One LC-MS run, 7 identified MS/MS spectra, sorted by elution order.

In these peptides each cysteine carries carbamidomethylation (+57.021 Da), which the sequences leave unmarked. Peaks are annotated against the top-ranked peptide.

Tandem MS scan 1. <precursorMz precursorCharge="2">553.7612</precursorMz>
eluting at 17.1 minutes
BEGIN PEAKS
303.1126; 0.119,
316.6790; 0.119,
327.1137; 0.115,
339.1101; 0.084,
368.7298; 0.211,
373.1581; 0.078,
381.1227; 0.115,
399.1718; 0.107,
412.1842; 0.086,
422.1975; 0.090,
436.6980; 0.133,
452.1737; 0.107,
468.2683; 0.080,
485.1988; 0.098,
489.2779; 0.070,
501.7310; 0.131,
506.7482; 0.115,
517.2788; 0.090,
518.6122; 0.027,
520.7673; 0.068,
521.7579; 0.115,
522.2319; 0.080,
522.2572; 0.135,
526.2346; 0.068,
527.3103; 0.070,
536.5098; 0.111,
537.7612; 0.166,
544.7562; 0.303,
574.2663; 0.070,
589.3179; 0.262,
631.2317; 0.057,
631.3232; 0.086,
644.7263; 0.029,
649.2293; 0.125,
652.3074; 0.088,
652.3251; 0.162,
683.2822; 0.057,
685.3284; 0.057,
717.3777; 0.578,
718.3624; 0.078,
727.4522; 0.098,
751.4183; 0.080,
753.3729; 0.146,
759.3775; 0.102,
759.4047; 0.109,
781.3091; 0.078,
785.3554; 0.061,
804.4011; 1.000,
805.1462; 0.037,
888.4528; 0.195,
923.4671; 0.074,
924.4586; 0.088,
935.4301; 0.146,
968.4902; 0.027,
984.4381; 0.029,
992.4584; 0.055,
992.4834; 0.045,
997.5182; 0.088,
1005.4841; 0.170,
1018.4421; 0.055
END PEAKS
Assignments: 303.11 [b3] | 544.76 [parent-H2O(2+)] | 589.32 [y5] | 717.38 [y7] | 804.40 [y8] | 992.48 [y10]
Candidate: NGMSGAEIAEK [good]
Calculated mass: 1105.5074 Da
Share of listed intensity explained: 31%
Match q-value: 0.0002
Order not fixed by the main ion series: G2-M3, G5-A6, E7-K11

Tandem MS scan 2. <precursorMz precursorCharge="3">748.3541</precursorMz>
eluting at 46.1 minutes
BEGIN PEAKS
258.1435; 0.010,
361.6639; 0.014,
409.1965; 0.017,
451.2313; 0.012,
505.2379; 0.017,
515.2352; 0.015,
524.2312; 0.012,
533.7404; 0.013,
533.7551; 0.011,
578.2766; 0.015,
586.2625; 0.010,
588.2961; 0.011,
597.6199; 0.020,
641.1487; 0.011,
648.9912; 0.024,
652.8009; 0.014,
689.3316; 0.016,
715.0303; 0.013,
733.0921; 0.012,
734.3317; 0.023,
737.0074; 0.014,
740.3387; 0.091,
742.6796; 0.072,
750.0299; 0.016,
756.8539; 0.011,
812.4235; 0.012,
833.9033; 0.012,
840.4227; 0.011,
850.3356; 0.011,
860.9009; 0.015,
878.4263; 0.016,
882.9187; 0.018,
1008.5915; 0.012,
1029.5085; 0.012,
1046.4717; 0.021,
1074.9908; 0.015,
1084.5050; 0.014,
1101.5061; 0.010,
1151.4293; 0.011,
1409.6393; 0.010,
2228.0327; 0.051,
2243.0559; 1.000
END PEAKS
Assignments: 361.66 [b6-H2O(2+)] | 409.20 [y6(2+)] | 451.23 [y3] | 505.24 [b9-H2O(2+)] | 533.76 [b10-H2O(2+)] | 588.30 [y4] | 689.33 [y5] | 740.34 [b6] | 742.68 [parent-NH3(3+)] | 833.90 [y14(2+)] | 1046.47 [y8] | 1084.51 [b10] | 1409.64 [b13-NH3] | 2243.06 [parent]
Candidate: RFGESYVTSGINDQTHFER [good]
Calculated mass: 2242.0403 Da
Share of listed intensity explained: 76%
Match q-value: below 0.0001
Order not fixed by the main ion series: R1-S5, V7-G10, N12-D13, F17-R19

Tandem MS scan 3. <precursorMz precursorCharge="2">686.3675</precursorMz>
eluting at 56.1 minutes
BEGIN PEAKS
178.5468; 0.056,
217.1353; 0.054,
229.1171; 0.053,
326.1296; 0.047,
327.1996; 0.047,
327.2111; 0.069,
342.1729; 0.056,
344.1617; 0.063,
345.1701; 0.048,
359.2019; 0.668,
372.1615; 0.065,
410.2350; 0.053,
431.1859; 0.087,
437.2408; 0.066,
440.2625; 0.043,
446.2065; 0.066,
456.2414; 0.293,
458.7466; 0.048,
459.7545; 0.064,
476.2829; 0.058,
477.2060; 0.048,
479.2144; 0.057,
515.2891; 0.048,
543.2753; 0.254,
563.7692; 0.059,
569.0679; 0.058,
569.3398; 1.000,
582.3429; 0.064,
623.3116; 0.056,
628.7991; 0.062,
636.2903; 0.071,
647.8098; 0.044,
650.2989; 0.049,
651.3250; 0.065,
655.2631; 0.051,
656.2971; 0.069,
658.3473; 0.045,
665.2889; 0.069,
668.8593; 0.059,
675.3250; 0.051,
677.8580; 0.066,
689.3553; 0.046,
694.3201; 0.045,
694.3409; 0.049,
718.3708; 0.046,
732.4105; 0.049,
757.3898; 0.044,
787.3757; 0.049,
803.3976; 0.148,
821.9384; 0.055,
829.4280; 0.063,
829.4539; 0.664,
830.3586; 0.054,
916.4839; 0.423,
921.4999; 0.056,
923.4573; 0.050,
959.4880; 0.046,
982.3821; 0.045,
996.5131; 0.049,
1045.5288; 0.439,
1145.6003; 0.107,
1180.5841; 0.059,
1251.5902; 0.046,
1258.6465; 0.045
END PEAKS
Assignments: 229.12 [int. VE] | 327.20 [b3] | 342.17 [y3-NH3] | 359.20 [y3] | 456.24 [b4] | 458.75 [y8(2+)] | 543.28 [b5] | 569.34 [y5] | 677.86 [parent-NH3(2+)] | 732.41 [y6] | 803.40 [b7] | 829.45 [y7] | 916.48 [y8] | 996.51 [b9-NH3] | 1045.53 [y9] | 1180.58 [b11-NH3] | 1258.65 [y11]
Candidate: LNVESPYPIPSR [firm]
Calculated mass: 1370.7194 Da
Share of listed intensity explained: 62%
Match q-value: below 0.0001
Order not fixed by the main ion series: N2-V3, P8-I9, P10-R12

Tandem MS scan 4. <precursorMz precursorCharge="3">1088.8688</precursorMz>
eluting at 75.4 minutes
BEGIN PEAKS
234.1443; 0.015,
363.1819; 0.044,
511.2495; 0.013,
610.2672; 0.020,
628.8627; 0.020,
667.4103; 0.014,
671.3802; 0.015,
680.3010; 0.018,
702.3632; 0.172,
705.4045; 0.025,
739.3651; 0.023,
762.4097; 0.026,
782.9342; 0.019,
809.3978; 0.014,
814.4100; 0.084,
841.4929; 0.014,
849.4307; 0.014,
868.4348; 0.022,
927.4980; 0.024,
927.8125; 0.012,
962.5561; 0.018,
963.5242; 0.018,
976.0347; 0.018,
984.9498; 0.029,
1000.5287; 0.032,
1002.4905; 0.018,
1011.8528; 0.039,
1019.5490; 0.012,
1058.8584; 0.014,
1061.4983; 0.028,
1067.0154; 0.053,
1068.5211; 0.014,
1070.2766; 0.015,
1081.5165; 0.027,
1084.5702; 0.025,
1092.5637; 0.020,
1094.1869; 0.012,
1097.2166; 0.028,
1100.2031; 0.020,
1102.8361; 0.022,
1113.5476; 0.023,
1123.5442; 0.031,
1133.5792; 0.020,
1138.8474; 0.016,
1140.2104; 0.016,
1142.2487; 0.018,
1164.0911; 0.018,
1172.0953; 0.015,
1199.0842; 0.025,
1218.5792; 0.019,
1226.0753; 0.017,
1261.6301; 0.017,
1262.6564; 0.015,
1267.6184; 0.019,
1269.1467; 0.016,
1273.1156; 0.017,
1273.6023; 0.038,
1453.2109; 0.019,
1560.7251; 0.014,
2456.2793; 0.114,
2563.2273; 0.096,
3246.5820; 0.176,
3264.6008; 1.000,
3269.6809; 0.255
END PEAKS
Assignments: 234.14 [y2] | 363.18 [y3] | 702.36 [y6] | 739.37 [b6] | 868.43 [y15-NH3(2+)] | 1002.49 [b18(2+)] | 1019.55 [y9] | 1123.54 [b20(2+)] | 1133.58 [y10] | 1261.63 [y11] | 1273.12 [b23-H2O(2+)] | 1273.60 [b23-NH3(2+)] | 2563.23 [b23] | 3264.60 [parent]
Candidate: SYAFNRLPNGSGTFTQVYQNGFLPEIESK [good]
Calculated mass: 3263.5887 Da
Share of listed intensity explained: 49%
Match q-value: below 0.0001
Order not fixed by the main ion series: S1-R6, L7-Y18, G21-L23, P24-I26, S28-K29

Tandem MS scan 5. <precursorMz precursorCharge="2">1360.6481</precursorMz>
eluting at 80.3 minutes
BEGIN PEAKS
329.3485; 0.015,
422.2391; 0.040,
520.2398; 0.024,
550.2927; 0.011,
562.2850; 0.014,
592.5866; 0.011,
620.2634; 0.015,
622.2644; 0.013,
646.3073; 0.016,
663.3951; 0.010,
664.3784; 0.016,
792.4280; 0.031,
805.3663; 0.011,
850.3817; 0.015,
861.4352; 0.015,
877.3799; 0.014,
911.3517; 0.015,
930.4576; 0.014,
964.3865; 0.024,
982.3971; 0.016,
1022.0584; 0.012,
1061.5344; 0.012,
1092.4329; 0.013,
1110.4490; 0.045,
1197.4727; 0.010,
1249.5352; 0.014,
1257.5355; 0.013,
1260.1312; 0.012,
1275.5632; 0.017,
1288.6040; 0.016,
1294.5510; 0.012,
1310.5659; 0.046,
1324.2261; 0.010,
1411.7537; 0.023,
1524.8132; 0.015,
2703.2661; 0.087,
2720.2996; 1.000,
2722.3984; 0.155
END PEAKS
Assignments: 422.24 [y4] | 550.29 [y5] | 663.40 [y6] | 792.43 [y7] | 861.44 [y16-NH3(2+)] | 911.35 [b7] | 964.39 [b8-H2O] | 982.40 [b8] | 1092.43 [b9-H2O] | 1110.45 [b9] | 1197.47 [b10] | 1310.57 [b11]
Candidate: TTWFMEDAQSLPTYSVAEIQAGFK [good]
Calculated mass: 2719.2840 Da
Share of listed intensity explained: 15%
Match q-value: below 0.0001
Order not fixed by the main ion series: T1-D7, P12-A17, A21-K24

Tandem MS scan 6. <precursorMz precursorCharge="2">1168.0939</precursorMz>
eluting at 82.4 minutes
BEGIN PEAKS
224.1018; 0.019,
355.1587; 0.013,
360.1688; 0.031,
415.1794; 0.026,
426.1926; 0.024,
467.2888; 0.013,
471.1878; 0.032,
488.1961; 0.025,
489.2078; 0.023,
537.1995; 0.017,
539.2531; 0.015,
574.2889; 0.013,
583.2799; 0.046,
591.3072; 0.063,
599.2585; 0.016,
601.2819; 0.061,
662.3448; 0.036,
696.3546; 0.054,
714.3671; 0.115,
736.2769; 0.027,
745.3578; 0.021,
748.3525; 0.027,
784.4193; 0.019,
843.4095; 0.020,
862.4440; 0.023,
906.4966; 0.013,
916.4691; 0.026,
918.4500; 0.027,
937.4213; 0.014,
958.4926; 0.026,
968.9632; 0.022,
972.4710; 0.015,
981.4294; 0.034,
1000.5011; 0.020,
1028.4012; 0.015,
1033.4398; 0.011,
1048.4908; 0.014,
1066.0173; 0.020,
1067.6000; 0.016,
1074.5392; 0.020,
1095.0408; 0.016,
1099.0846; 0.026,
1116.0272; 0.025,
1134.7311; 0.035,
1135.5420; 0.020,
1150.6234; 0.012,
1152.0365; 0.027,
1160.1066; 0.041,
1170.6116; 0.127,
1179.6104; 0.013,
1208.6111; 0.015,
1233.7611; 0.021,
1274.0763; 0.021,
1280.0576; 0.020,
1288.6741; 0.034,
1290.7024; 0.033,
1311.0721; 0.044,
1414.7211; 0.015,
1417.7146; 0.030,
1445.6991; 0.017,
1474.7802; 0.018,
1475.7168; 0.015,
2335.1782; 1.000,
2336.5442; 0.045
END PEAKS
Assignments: 488.20 [b5] | 601.28 [b6] | 662.34 [y6] | 696.35 [b7-H2O] | 714.37 [b7] | 918.45 [b9] | 1095.04 [y21-NH3(2+)] | 1288.67 [y12] | 1417.71 [y13]
Candidate: EGDSVIIFGESPTVIEMAEALK [good]
Calculated mass: 2334.1665 Da
Share of listed intensity explained: 14%
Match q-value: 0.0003
Order not fixed by the main ion series: E1-V5, F8-G9, S11-E16, M17-K22

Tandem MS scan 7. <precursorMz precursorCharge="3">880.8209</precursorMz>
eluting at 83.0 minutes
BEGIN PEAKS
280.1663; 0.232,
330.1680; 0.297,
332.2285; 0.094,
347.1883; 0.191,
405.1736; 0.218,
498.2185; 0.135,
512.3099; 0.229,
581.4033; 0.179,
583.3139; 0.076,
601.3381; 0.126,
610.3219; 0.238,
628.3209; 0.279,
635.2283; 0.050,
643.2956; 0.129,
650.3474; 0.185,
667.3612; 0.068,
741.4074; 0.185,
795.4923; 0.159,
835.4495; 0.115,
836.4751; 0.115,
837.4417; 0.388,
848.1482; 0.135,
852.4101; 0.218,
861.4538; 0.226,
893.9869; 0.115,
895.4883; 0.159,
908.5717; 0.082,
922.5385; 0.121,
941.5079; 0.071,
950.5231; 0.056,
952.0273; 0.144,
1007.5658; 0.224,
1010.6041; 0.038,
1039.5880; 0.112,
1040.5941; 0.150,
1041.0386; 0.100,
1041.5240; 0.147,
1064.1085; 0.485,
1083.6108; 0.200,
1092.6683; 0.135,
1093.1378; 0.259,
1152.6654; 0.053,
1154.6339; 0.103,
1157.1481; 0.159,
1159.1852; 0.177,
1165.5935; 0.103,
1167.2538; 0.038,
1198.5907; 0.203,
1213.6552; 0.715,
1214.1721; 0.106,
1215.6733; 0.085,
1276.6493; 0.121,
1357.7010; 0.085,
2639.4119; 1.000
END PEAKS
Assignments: 330.17 [b3] | 332.23 [y3] | 498.22 [b5-NH3] | 610.32 [b6-H2O] | 628.32 [b6] | 741.41 [b7] | 836.48 [b8-H2O] | 837.44 [y16(2+)] | 893.99 [y17(2+)] | 941.51 [y18-H2O(2+)] | 950.52 [y18(2+)] | 1083.61 [y21-NH3(2+)] | 1213.66 [y23(2+)]
Candidate: TLDQGLILLDAVILNNTGDTIDGKK [good]
Calculated mass: 2639.4382 Da
Share of listed intensity explained: 29%
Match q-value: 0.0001
Order not fixed by the main ion series: T1-L2, Q4-L6, D10-D22, G23-K25

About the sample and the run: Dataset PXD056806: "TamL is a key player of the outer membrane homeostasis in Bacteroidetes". Taxon: Flavobacterium johnsoniae. Conditions of this sample: medium: CYE medium. Proteolysis was carried out with trypsin. Spectrometer: timsTOF Pro.